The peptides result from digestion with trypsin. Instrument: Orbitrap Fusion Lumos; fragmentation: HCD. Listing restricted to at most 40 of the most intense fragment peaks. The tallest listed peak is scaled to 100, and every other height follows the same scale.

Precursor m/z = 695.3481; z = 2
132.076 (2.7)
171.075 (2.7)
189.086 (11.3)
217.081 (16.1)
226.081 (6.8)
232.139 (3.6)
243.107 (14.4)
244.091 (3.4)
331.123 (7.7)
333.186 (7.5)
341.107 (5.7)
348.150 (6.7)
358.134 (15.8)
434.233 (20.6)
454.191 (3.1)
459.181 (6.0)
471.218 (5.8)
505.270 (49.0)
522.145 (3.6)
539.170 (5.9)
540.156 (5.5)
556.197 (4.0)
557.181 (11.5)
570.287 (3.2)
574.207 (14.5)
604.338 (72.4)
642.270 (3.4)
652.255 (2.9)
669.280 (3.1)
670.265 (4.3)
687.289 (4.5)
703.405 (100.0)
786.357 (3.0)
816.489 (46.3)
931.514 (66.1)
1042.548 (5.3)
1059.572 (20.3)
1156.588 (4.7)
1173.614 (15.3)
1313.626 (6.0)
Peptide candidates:
* SENQDIVVATTGR 0.99
PTMs: none
Calculated monoisotopic mass: 1388.6896 Da
Explained intensity: 91%
Precursor neutral mass: 1388.682 Da
Specificity: one end was not made by the enzyme
Annotated peaks:
- y2, 232.139
- y3, 333.186
- y4, 434.233
- y5, 505.270
- y6, 604.338
- y7, 703.405
- y8, 816.489
- y9, 931.514
- y10, 1059.572
- y11, 1173.614
- b2, 217.081
- b3, 331.123
- b4, 459.181
- b5, 574.207
- b6, 687.289
- b7, 786.357
- y10-NH3, 1042.548
- y11-NH3, 1156.588
- b5-H2O, 556.197
- b5-NH3, 557.181
- b6-H2O, 669.280
- b6-NH3, 670.265
- a2, 189.086
- int EN-H2O, 226.081
- int NQ, 243.107
- int EN, 244.091
- int NQD, 358.134
- int NQDI, 471.218